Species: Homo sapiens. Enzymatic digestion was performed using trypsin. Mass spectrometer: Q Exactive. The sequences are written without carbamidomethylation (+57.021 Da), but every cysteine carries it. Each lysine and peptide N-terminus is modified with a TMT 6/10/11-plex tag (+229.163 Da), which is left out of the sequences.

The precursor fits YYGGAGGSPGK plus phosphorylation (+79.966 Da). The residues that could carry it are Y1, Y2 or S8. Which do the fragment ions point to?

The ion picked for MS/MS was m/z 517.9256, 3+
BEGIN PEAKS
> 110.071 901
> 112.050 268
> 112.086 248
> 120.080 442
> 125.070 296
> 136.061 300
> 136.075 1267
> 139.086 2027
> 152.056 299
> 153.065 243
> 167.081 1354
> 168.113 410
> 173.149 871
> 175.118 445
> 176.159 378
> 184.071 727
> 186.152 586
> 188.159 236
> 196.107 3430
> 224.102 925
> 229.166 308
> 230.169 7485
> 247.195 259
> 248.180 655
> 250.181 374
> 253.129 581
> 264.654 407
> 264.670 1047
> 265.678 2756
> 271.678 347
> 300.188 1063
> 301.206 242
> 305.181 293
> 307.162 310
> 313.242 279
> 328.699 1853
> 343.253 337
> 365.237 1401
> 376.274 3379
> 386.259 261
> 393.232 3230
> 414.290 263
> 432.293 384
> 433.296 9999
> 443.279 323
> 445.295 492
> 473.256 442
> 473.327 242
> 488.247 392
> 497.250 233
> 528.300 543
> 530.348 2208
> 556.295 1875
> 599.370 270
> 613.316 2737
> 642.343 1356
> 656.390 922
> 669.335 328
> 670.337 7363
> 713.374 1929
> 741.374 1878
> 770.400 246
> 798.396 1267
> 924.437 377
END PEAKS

The site that agrees with b3 at 613.316, b4 at 670.337 and b5 at 741.374 is S8 and not Y2. Fits S8, not Y1: b1 at 393.232, b3 at 613.316 and b4 at 670.337. S8 is the modified position, so the peptide reads YYGGAGGS(ph)PGK.

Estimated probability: 99%
Matched peaks: [(376.274, "y1"), (433.296, "y2"), (530.348, "y3"), (265.678, "y3++"), (393.232, "b1"), (556.295, "b2"), (613.316, "b3"), (670.337, "b4"), (741.374, "b5"), (798.396, "b6"), (599.370, "y4-H3PO4"), (300.188, "y4-H3PO4++"), (656.390, "y5-H3PO4"), (328.699, "y5-H3PO4++"), (924.437, "b8-H3PO4"), (365.237, "a1"), (528.300, "a2"), (642.343, "a4"), (770.400, "a6"), (136.075, "immonium Y"), (230.169, "intact tag")]